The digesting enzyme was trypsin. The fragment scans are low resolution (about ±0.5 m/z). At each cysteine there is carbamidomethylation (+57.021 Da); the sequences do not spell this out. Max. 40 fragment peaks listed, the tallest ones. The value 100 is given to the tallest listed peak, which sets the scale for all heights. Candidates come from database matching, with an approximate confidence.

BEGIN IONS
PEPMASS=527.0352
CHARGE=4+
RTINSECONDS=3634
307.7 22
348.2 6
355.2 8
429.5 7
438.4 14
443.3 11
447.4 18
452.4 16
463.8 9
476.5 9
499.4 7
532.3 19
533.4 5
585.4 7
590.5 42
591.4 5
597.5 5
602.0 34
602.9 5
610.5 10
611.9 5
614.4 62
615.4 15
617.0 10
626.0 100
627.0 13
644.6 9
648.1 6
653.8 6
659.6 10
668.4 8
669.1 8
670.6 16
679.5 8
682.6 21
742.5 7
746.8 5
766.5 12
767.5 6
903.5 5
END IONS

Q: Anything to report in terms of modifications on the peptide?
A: No.

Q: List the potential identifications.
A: {"LRFDFSHFEAIKPEQIK": "very high, 99%"}

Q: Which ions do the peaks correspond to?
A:
| m/z | ion |
|---|---|
| 307.7 | y5^2+ |
| 447.4 | y11^3+ |
| 452.4 | b7^2+ |
| 463.8 | y8^2+ |
| 476.5 | y12^3+ |
| 499.4 | y4-H2O |
| 532.3 | b4 |
| 533.4 | b4 isotope |
| 590.5 | b9^2+ |
| 597.5 | y5-NH3 |
| 602.0 | y10^2+ |
| 614.4 | y5 |
| 615.4 | y5 isotope |
| 617.0 | b10-H2O^2+ |
| 626.0 | b10^2+ |
| 670.6 | y11^2+ |
| 679.5 | b5 |
| 682.6 | b11^2+ |
| 742.5 | y6 |
| 746.8 | b12^2+ |
| 766.5 | b6 |
| 767.5 | b6 isotope |
| 903.5 | b7 |

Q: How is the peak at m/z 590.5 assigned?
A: You are looking at b9^2+ at m/z 590.5, which corresponds to the first 9 residues (LRFDFSHFE), charge 2+.